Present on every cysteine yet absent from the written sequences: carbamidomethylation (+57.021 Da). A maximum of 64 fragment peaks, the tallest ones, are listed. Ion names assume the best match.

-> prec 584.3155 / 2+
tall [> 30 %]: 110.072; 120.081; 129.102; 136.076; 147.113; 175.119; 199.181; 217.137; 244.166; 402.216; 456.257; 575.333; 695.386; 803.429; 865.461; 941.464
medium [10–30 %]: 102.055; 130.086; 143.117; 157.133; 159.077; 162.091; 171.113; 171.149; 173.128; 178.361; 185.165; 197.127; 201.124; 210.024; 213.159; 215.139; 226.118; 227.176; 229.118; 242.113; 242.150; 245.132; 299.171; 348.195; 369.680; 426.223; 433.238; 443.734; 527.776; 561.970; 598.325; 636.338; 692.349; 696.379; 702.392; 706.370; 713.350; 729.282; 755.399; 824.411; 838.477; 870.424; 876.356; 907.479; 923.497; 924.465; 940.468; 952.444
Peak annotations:
175.119: y_1 +R
598.325: y_5
695.386: y_6 +P
348.195: y_6++
923.497: y_8 +VE
245.132: b_2 +ML
217.137: a_2
102.055: immonium E
Plausible peptides:
- MLVEPPTQPR, probability 0.98
Mods: none
Theoretical neutral mass: 1166.6118 Da
Error: +4.0 ppm
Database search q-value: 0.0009
Protein match: Response regulator (VC_A0189, Q9KMX7)

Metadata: Taxon: Vibrio cholerae O1 biovar El Tor str. N16961. Conditions of this sample: strain: N16961; material: membrane fraction; fraction: gel band 10. The protease here was trypsin. The spectra were recorded on Orbitrap Fusion Lumos.